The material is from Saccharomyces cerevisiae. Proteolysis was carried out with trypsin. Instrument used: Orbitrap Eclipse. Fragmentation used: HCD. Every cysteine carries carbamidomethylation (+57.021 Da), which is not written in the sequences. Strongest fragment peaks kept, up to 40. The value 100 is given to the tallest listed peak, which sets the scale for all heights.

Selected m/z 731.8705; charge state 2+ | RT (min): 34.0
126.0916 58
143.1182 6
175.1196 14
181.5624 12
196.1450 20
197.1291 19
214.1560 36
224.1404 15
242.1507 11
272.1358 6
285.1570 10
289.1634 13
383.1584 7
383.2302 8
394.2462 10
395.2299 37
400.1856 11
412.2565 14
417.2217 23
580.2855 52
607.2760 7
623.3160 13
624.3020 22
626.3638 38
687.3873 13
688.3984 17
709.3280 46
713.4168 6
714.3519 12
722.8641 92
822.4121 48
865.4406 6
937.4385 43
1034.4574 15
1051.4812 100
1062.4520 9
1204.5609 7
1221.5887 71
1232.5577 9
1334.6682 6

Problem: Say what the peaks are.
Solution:
* 175.1196 = y1
* 289.1634 = y2
* 417.2217 = y3
* 580.2855 = y4
* 709.3280 = y5
* 822.4121 = y6
* 937.4385 = y7
* 1051.4812 = y8
* 1221.5887 = y9
* 1334.6682 = y10
* 242.1507 = b2
* 412.2565 = b3
* 272.1358 = y2-NH3
* 1034.4574 = y8-NH3
* 1204.5609 = y9-NH3
* 224.1404 = b2-H2O
* 394.2462 = b3-H2O
* 395.2299 = b3-NH3
* 623.3160 = b5-H2O
* 624.3020 = b5-NH3
* 865.4406 = b7-H2O
* 214.1560 = a2
* 722.8641 = parent-H2O²⁺
* 285.1570 = int. K(+42.01)N
* 400.1856 = int. K(+42.01)ND
* 126.0916 = imm K(ac)-NH3
* 143.1182 = imm K(ac)

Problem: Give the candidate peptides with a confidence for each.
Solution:
* QLK(+42.01)NDLEYQNR (very strong, 99%)

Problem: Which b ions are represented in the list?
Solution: b2 and b3.

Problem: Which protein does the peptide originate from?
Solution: Ribosome biogenesis protein ENP2 (ENP2, P48234), residues 36 to 46.